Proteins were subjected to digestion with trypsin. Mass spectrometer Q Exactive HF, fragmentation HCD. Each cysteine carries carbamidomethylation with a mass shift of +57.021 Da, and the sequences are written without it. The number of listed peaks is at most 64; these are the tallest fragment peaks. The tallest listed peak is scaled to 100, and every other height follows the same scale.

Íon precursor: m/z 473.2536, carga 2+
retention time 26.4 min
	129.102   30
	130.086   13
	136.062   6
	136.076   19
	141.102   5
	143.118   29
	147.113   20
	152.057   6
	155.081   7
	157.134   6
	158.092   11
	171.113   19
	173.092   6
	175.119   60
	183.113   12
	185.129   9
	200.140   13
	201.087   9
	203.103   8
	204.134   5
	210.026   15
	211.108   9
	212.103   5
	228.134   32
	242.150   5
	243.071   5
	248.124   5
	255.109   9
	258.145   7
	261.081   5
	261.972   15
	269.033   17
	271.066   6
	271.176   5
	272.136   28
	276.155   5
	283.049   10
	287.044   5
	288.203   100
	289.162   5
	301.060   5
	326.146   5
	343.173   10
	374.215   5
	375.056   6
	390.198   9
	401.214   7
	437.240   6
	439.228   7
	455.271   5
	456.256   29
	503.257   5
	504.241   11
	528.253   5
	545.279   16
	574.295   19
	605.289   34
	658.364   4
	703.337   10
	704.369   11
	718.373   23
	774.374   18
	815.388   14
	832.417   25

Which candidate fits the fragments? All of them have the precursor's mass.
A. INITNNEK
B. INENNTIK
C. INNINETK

INITNNEK (A). Matching b and y ions: 8 for A, 4 for B and 4 for C.

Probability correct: 99%
Labelled peaks:
605.289 → y5
228.134 → b2
129.102 → y1-H2O
832.417 → y7
718.373 → y6
147.113 → y1
815.388 → y7-NH3
130.086 → y1-NH3
200.140 → a2
504.241 → y4
211.108 → b2-NH3
390.198 → y3
258.145 → y2-H2O
276.155 → y2